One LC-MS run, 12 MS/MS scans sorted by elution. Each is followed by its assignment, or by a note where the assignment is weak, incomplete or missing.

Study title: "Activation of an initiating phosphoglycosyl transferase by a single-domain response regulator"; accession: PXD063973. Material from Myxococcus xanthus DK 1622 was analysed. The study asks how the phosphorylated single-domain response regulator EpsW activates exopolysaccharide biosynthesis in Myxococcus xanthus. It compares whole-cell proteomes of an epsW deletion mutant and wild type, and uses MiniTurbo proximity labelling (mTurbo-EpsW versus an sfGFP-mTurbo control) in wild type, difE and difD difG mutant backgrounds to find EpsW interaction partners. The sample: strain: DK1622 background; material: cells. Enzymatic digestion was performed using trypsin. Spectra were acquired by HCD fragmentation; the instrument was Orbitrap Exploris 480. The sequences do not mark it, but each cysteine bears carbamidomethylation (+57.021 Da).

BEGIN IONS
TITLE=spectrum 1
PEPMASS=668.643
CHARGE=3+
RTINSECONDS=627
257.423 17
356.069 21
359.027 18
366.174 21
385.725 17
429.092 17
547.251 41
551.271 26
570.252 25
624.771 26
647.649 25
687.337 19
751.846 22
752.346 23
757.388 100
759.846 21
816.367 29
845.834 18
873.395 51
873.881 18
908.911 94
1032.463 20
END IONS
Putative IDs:
1. SVANEEARAEQSPSDGEAR isolated at M+1 (confidence 0.90)
PTMs: none
Elemental formula: C78H127N27O35
Intensity explained: 45%
Source protein: ParBC domain-containing protein (padC, Q1D3H3)
Position in protein: 228-246
Order not fixed by the main ion series: S1-V2, A7-S12, P13-S14, D15-R19
Peak annotations:
y7++	366.174
y5	547.251
y13++	687.337
y14++	751.846
y14++ M+1	752.346
y15++	816.367
y16++	873.395
y17++	908.911

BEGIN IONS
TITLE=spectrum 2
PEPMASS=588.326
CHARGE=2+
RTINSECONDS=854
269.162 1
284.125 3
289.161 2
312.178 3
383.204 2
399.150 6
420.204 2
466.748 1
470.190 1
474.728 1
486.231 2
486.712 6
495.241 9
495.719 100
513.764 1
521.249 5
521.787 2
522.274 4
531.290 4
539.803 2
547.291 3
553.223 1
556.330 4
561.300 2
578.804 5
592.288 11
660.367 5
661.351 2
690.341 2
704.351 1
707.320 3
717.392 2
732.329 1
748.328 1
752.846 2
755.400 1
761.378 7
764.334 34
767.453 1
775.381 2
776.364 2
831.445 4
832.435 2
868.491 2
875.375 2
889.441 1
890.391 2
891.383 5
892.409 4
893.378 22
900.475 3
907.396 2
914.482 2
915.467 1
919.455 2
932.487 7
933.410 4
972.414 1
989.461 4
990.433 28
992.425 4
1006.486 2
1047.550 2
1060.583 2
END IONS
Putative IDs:
1. KM(+15.99)SALLGNTKP (confidence 0.90)
PTMs: oxidation on M2
Elemental formula: C50H90N14O16S
Intensity explained: 9%
Source protein: Uncharacterized protein (MXAN_2454, Q1D9J9)
Position in protein: 50-60
Order not fixed by the main ion series: M2-L5, L6-G7
Peak annotations:
b9++	466.748
b10-H2O++	521.787
b5	547.291
precursor-CH4SO++	556.330
b7	717.392
b8	831.445
b9-CH4SO	868.491
b9-H2O	914.482
b9-NH3	915.467
b9	932.487
y10	1047.550
b10	1060.583

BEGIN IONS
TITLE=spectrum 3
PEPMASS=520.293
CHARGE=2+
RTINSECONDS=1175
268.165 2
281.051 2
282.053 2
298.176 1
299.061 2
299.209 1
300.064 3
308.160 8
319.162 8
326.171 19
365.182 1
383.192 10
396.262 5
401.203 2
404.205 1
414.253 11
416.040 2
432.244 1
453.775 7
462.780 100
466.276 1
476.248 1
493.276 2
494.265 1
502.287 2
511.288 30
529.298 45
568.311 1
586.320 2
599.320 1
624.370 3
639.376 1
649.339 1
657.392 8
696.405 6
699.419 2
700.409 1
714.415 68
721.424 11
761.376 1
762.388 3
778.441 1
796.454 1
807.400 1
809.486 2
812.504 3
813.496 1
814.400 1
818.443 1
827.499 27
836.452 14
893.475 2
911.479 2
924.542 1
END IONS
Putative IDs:
1. DPLGKPLDGK (confidence 0.99)
PTMs: none
Elemental formula: C46H78N12O15
Intensity explained: 89%
Source protein: ATP synthase subunit alpha (atpA, Q1CWT2)
Position in protein: 109-118
Order not fixed by the main ion series: none
Peak annotations:
int(PLG)	268.165
a3	298.176
int(LGK)	299.209
b3-H2O	308.160
y3	319.162
b3	326.171
b4-H2O	365.182
b4	383.192
int(PLGK)	396.262
y8++	414.253
y4	432.244
y9-H2O++	453.775
y9++	462.780
b5-H2O	493.276
b5-NH3	494.265
b5	511.288
y5	529.298
y6	657.392
y7-H2O	696.405
y7	714.415
b7	721.424
y8-H2O	809.486
b8-H2O	818.443
y8	827.499
b8	836.452
b9	893.475

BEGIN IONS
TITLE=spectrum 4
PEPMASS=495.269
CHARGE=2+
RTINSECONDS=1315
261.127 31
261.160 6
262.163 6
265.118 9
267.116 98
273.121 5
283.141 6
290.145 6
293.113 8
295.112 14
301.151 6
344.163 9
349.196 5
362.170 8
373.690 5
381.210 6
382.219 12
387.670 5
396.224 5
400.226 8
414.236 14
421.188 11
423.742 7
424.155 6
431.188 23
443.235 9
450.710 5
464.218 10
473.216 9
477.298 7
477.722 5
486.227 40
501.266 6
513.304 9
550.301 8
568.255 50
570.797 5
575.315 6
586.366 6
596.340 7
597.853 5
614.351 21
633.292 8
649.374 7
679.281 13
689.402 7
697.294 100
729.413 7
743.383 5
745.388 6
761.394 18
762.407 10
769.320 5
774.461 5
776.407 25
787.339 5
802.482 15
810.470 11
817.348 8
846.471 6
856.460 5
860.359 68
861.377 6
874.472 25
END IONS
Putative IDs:
1. M(+15.99)LTVGDKIP (confidence 0.70)
Peak annotations:
b2	261.127
b3-H2O	344.163
b3	362.170
b4-H2O	443.235
b6	633.292
y7	729.413
b7-H2O	743.383
b7	761.394
b8-CH4SO	810.470
a8	846.471
b8-H2O	856.460
b8	874.472

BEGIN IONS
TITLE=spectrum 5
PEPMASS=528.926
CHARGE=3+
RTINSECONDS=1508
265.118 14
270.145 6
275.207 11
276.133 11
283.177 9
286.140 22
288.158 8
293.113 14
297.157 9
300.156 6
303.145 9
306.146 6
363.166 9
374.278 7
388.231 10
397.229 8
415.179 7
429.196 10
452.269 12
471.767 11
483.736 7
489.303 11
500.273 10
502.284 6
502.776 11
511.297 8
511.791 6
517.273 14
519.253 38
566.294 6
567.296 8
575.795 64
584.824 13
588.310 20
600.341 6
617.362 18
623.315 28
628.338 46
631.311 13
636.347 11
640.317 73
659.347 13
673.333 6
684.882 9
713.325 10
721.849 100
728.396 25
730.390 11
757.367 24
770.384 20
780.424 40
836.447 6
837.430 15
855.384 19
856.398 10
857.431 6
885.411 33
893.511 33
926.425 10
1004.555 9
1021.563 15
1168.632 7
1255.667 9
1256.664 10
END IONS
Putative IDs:
1. AAYELAVDAAAENVR with a sodium ion in place of a proton (+21.982 Da); the site is not settled (confidence 0.90)
Source protein: adenosine deaminase (add, Q1DC52)
Position in protein: 82-96
Peak annotations:
int(YE-CO)	265.118
int(YE)	293.113
b3	306.146
y3	388.231
y9++	483.736
y4	517.273
y10++	519.253
y11++	575.795
y5	588.310
y12-H2O++	631.311
y12++	640.317
y6	659.347
y13++	721.849
y7	730.390
y14++	757.367
b8	855.384
b9	926.425

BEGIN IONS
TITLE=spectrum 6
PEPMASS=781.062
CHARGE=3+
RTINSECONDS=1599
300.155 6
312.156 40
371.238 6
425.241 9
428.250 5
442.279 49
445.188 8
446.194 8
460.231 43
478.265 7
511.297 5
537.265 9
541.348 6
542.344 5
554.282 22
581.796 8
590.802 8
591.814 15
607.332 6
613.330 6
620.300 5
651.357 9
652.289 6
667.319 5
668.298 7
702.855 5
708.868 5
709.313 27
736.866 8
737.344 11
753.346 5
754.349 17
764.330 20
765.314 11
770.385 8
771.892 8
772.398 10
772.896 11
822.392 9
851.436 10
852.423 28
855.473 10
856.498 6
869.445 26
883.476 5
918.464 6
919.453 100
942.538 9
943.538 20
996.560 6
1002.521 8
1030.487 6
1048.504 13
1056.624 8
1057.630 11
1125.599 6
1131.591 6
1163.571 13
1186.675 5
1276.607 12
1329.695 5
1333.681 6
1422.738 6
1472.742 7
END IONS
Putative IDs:
1. QQGQKEAVPVDLEPLGN(+0.98)DQFK (confidence 0.95)
PTMs: deamidation on N17
Elemental formula: C102H161N27O36
Intensity explained: 55%
Source protein: Biotin/lipoic acid binding domain protein (MXAN_1110, Q1DDA3)
Position in protein: 7-27
Order not fixed by the main ion series: Q1-A7, P9-V10, D18-K21
Peak annotations:
int(EAV)	300.155
int(PVD)	312.156
int(PVDL)	425.241
int(KEAV)	428.250
y8++	460.231
y4	537.265
int(PVDLE)	554.282
b11-H2O++	581.796
b11++	590.802
y5	652.289
b13-H2O++	702.855
y6	709.313
y13++	736.866
b7-NH3	753.346
b7	770.385
y7	822.392
b8-H2O	851.436
b8-NH3	852.423
b8	869.445
y8	919.453
y9-H2O	1030.487
y9	1048.504
b11-NH3	1163.571
y11	1276.607
b13	1422.738
y13	1472.742

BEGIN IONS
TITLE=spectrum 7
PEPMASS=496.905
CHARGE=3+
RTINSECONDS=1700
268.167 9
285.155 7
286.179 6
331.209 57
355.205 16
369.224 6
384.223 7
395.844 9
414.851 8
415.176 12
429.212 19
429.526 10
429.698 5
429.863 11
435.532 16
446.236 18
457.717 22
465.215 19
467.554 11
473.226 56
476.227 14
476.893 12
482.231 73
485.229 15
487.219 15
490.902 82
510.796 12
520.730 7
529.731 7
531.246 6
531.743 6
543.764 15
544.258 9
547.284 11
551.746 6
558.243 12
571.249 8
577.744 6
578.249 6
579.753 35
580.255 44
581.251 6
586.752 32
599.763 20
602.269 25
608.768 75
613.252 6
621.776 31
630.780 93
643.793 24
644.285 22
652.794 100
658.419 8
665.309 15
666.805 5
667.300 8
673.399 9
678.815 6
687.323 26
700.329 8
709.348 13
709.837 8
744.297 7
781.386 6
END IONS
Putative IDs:
1. ALTTEAFGLTDVGR plus a calcium ion in place of two protons (+37.947 Da), site not determined (confidence 0.90)
Source protein: Protein phosphatase/cyclic nucleotide-binding domain protein (MXAN_4398, Q1D452)
Position in protein: 2-15
Peak annotations:
b3-H2O	268.167
b3	286.179
y3	331.209
y4-NH3	429.212
y12+++	435.532
y4	446.236
y13+++	473.226
precursor-H2O+++	490.902
y5	547.284
y10++	551.746
y11++	602.269
y12-H2O++	643.793
y12-NH3++	644.285
y12++	652.794
y13-H2O++	700.329

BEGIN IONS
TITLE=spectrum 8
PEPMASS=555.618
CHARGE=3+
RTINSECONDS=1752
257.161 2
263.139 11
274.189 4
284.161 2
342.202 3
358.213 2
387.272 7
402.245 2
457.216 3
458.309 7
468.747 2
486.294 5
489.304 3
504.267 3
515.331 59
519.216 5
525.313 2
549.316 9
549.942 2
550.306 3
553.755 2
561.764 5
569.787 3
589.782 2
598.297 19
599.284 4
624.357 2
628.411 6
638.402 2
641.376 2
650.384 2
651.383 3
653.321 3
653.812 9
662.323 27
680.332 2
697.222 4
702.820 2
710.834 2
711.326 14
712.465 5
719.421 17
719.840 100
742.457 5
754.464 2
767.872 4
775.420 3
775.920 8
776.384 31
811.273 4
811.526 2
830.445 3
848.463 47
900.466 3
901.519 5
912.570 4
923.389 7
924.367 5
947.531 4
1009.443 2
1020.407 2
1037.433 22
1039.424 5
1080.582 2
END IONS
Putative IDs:
1. LLDQGMAGDNIGALVR plus a sodium ion in place of a proton (+21.982 Da), site not determined (confidence 0.90)
Peak annotations:
y2-NH3	257.161
y2	274.189
b3	342.202
y3	387.272
y4	458.309
y9++	468.747
y10++	504.267
y5	515.331
precursor-NH3+++	549.942
y11++	569.787
y12-NH3++	589.782
y12++	598.297
y6	628.411
y13-H2O++	653.321
y13-NH3++	653.812
y13++	662.323
y14-H2O++	710.834
y14-NH3++	711.326
y14++	719.840
y7	742.457
y15-NH3++	767.872
y15++	776.384
b9	923.389
a10	1009.443
b10-NH3	1020.407
b10	1037.433

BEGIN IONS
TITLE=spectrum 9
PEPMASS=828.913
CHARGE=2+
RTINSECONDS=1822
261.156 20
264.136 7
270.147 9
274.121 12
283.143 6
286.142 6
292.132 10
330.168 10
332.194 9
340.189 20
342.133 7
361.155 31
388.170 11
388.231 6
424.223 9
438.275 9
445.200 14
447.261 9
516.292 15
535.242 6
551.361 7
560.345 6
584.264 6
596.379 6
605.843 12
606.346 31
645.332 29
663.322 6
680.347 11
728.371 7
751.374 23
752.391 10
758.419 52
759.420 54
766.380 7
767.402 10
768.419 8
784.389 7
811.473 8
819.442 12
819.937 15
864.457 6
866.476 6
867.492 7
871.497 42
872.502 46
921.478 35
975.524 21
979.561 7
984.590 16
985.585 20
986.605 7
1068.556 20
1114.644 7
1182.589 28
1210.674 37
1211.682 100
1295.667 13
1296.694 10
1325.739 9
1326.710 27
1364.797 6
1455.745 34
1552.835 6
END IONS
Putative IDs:
1. SICLNFGLAQQYGGK isolated at M+1 (confidence 0.99)
PTMs: only the fixed ones
Elemental formula: C73H114N20O22S
Intensity explained: 20%
Source protein: Glutamine--tRNA ligase (glnS, Q1D9U0)
Position in protein: 49-63
Order not fixed by the main ion series: S1-I2, G13-K15
Peak annotations:
y3	261.156
b3	361.155
y4	424.223
y5-NH3	535.242
y6-NH3	663.322
y6	680.347
y13++	728.371
y7	751.374
y8	864.457
y9	921.478
y10	1068.556
y11	1182.589
y12	1295.667

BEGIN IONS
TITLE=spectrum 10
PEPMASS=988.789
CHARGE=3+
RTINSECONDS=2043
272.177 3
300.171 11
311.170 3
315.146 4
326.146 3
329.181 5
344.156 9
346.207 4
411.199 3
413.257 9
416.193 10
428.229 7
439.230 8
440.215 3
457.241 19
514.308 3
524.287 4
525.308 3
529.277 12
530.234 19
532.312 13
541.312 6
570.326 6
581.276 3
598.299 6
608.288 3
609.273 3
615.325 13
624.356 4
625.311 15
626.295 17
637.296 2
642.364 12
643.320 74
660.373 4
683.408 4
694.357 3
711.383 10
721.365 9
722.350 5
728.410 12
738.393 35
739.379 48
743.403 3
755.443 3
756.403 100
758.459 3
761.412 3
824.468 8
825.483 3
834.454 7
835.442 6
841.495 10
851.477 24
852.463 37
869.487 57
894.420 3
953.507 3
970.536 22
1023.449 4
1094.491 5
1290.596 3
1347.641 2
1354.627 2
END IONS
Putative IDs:
1. GDSEGTRPPDASLAFDGPVAEAWGEEFR isolated at M+1 (confidence 0.70)
Peak annotations:
y5	637.296
y7	894.420
y8	1023.449
y9	1094.491
y11	1290.596
y12	1347.641
b14	1354.627

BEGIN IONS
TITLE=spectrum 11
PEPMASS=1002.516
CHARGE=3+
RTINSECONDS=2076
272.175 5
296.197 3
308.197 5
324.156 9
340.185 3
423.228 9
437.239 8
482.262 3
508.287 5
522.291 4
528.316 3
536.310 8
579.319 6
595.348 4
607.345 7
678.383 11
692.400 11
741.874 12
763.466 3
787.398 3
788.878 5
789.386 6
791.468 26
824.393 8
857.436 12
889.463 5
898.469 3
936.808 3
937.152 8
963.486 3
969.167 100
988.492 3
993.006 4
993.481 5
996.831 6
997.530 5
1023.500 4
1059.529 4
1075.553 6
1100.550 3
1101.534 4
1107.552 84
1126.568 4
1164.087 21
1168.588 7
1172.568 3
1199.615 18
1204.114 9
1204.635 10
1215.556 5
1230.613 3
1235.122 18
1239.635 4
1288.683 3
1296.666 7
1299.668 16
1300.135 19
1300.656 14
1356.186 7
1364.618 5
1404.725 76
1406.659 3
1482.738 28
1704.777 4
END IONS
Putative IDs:
1. VPPLEAALPAAVVEAPPEEEREYVSWR isolated at M+1 (confidence 0.90)
PTMs: none
Elemental formula: C137H210N34O42
Intensity explained: 64%
Source protein: Conserved domain protein (MXAN_2993, Q1D821)
Position in protein: 345-371
Order not fixed by the main ion series: P9-A10, A11-E14, P16-R27
Peak annotations:
int(PPL)	308.197
int(PPE)	324.156
int(PLE)	340.185
int(PPLE)	437.239
int(PLEAA)	482.262
b5	536.310
int(PLEAAL)	595.348
b6	607.345
b7	678.383
y12++	788.878
y12++ M+1	789.386
b8	791.468
y13++	824.393
y25+++	936.808
y26+++	969.167
y17++	1023.500
y19++	1107.552
y20++	1164.087
y21++	1199.615
y22++	1235.122
y23++	1299.668
y24++	1356.186
y10-H2O	1364.618
y25++	1404.725

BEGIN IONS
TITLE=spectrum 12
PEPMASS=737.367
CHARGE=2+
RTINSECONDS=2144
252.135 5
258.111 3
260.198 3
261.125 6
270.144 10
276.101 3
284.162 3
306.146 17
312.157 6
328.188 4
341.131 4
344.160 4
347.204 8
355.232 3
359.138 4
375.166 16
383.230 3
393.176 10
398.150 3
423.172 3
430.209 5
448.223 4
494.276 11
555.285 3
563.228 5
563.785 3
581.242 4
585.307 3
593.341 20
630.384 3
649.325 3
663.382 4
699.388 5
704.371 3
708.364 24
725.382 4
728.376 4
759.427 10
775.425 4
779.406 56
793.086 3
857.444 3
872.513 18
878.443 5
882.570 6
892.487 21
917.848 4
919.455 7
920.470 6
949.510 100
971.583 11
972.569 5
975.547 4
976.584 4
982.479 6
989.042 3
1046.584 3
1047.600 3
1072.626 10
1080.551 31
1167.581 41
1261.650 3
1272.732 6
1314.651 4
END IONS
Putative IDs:
1. SAFSMGLADVFTAR isolated at M+1 (confidence 0.99)
PTMs: none
Elemental formula: C65H101N17O20S
Intensity explained: 62%
Source protein: Receptor family ligand-binding protein (MXAN_1151, Q1DD62)
Position in protein: 152-165
Order not fixed by the main ion series: S1-A2, T12-R14
Peak annotations:
int(SMG)	276.101
b3	306.146
y3	347.204
b4-H2O	375.166
b4	393.176
int(FSMG)	423.172
y4	494.276
b6-H2O	563.228
b6	581.242
y5	593.341
y6	708.364
y7	779.406
y8	892.487
y9	949.510
y10	1080.551
y11	1167.581
y12	1314.651